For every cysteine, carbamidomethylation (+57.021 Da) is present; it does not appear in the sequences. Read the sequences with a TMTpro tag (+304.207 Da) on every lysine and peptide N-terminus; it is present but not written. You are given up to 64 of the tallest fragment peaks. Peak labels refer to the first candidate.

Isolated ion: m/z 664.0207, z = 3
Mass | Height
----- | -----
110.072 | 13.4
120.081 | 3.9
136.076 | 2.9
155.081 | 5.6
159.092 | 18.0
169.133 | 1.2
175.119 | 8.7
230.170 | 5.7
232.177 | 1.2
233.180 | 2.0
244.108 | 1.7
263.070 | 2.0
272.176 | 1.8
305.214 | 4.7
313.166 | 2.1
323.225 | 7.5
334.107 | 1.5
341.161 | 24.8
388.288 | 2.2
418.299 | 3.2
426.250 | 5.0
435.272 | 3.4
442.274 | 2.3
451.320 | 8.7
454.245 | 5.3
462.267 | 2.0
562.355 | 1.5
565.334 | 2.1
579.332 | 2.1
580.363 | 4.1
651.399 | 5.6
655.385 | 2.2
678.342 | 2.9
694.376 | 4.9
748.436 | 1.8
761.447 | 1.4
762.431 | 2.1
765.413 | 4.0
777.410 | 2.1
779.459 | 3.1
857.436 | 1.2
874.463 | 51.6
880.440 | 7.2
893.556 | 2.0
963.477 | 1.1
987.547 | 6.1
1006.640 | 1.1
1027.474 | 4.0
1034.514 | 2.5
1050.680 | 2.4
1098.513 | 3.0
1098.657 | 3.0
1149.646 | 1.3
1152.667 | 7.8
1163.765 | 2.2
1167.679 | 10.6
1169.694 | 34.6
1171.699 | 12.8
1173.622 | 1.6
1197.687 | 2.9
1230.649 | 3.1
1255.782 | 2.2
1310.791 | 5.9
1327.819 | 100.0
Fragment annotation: [(451.320, "y1"), (880.440, "b5"), (651.399, "y3"), (694.376, "b3"), (305.214, "whole tag"), (580.363, "y2"), (1027.474, "b6"), (765.413, "b4"), (418.299, "b1"), (779.459, "y4"), (1098.513, "b7"), (1034.514, "b7-CH4SO"), (762.431, "y4-NH3"), (565.334, "b2"), (562.355, "y2-H2O"), (761.447, "y4-H2O"), (963.477, "b6-CH4SO")]
Suggested sequence: LM[Oxidation]EADM[Oxidation]AIQAEK
Confidence: probable, 90%
Modifications: oxidation on M2 and oxidation on M6 | Monoisotopic mass: 1989.0408 Da | Intensity explained: 14% | Observed mass: 1989.040 Da

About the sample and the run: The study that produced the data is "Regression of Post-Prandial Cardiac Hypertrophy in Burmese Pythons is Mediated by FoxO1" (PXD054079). In terms of species, the sample is from Python bivittatus. Sample conditions: material: heart ventricle tissue; mixed: pooled feeding timepoints (TMT multiplex). For digestion, trypsin was used. Tandem mass spectra were obtained on Q Exactive HF-X. Note that fragments of known charge are reported as if singly charged.